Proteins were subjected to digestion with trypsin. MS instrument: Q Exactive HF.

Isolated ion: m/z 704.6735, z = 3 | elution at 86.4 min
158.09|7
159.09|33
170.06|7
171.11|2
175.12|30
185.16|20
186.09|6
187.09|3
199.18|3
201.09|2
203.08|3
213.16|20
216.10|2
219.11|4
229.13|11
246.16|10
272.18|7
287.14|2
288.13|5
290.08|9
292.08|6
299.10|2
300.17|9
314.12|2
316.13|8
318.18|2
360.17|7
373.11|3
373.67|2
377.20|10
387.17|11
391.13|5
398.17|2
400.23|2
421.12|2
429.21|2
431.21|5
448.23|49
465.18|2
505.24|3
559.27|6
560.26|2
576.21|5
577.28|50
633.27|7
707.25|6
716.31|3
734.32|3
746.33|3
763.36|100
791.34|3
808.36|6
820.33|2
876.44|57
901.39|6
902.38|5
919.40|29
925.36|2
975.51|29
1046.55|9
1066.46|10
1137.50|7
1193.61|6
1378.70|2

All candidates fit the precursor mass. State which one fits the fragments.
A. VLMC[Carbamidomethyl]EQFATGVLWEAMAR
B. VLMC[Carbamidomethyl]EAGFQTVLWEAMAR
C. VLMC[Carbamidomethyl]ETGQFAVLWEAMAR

VLMC[Carbamidomethyl]ETGQFAVLWEAMAR, option C. Matching the b and y ions to the spectrum gives 11 for A, 11 for B and 17 for C.

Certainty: 99%
Fragment annotation: 175.12: y1 | 246.16: y2 | 377.20: y3 | 448.23: y4 | 577.28: y5 | 763.36: y6 | 876.44: y7 | 975.51: y8 | 1046.55: y9 | 1193.61: y10 | 1378.70: y12 | 213.16: b2 | 633.27: b5 | 734.32: b6 | 791.34: b7 | 919.40: b8 | 1137.50: b10 | 158.09: y1-NH3 | 229.13: y2-NH3 | 360.17: y3-NH3 | 431.21: y4-NH3 | 559.27: y5-H2O | 746.33: y6-NH3 | 373.67: y6-NH3^2 | 716.31: b6-H2O | 901.39: b8-H2O | 902.38: b8-NH3 | 185.16: a2 | 171.11: AV internal | 186.09: GQ internal | 201.09: EA internal | 203.08: AM internal | 219.11: FA internal | 272.18: LW-CO internal | 287.14: TGQ internal | 288.13: WE-CO internal | 290.08: C[Carbamidomethyl]E internal | 292.08: MC[Carbamidomethyl] internal | 300.17: LW internal | 316.13: WE internal | 318.18: FAV internal | 387.17: WEA internal | 391.13: C[Carbamidomethyl]ET internal | 421.12: MC[Carbamidomethyl]E internal | 429.21: LWE internal | 159.09: immonium W